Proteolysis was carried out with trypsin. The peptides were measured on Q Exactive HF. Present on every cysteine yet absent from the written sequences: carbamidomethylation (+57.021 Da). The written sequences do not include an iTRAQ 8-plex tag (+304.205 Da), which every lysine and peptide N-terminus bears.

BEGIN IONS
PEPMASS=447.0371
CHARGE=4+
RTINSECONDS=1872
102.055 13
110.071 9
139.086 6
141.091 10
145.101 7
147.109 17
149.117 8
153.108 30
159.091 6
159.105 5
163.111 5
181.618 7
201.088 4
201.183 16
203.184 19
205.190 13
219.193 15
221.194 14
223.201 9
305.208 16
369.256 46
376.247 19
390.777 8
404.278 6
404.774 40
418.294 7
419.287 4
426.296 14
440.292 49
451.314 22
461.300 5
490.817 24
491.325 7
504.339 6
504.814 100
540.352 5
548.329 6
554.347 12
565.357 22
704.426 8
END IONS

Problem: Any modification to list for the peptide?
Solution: No, there is none to report.

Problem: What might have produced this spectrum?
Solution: KAAEVLNK
Confidence in the match: 99%

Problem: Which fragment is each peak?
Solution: y1 (451.314), y2 (565.357), b1++ (369.256), b2++ (404.774), b3++ (440.292), b4++ (504.814), b5++ (554.347), y2-NH3 (548.329), imm E (102.055), tag ion (305.208)

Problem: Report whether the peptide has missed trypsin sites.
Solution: 1; cleavage was missed after K1.

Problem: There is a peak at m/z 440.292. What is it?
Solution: m/z 440.292 is b3++: the first 3 residues (KAA), charge 2+.